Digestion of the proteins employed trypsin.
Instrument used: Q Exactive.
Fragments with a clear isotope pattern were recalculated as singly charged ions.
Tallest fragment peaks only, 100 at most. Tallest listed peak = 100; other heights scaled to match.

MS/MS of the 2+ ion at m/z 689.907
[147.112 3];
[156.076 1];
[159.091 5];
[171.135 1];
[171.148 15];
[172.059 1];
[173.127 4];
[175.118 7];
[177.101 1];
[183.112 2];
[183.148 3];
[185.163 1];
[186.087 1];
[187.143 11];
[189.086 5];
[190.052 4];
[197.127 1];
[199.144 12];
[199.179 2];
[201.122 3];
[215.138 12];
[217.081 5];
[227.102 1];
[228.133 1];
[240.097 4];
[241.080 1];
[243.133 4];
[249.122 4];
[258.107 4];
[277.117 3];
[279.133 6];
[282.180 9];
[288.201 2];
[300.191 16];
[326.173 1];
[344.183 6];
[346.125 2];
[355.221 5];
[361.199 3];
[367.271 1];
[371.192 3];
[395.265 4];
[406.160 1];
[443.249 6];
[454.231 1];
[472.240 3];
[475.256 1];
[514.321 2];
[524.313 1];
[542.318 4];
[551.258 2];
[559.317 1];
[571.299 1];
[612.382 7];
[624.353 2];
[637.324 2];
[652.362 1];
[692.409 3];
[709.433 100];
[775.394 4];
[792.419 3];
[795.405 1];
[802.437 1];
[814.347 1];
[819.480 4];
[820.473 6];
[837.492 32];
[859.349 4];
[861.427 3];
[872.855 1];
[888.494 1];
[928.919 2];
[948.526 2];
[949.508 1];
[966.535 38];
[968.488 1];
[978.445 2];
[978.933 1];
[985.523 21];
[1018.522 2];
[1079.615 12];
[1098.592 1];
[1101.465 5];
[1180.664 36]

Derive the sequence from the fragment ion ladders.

For the precursor at m/z 689.907 in charge state 2+, the neutral mass is 1377.799 Da.

The y ladder begins at 19.018 (water plus a proton) and is read from the C-terminus:
y1 175.118: +156.100 = R
y2 288.201: +113.083 = L/I
y ion 612.382: +324.181 = a stretch that the mass alone does not identify
y ion 709.433: +97.051 = P
y ion 837.492: +128.059 = Q
y ion 966.535: +129.043 = E
y ion 1079.615: +113.080 = L/I
y ion 1180.664: +101.049 = T
Subtract the last y ion from the whole peptide (MH+): 198.14 = a mass that would fit V + V

We read the b series from the N-terminus, starting from a proton (1.007):
b2 199.144: +198.137 = a mass that would fit V + V
b3 300.191: +101.047 = T
b5 542.318: +242.127 = a gap consistent with E + L/I, or K + N

Putting the steps together: [198.137 Da]TLEQP[324.181 Da]LR. This is not a full sequence. Any L could be I.

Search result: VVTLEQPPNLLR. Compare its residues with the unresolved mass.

198.137 = VV (calculated 198.137)
324.181 = PNL (calculated 324.180)
Its calculated mass is 1377.798 Da, and the precursor gives 1377.799.

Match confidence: 0.99
Labelled peaks:
mz,ion
171.148,a2
173.127,int VT-CO
175.118,y1
183.112,int VT-H2O
187.143,int TL-CO
197.127,int TL-H2O
199.144,b2
201.122,int VT
215.138,int TL
228.133,int NL
240.097,int EQ-H2O
243.133,int LE
258.107,int EQ
282.180,b3-H2O
288.201,y2
300.191,b3
326.173,int TLE-H2O
344.183,int TLE
355.221,y6^2
371.192,int LEQ
395.265,b4-H2O
443.249,int VTLE
472.240,int TLEQ
475.256,y8-NH3^2
514.321,a5
542.318,b5
612.382,y5
652.362,b6-H2O
692.409,y6-NH3
709.433,y6
820.473,y7-NH3
837.492,y7
948.526,y8-H2O
949.508,y8-NH3
966.535,y8
1079.615,y9
1180.664,y10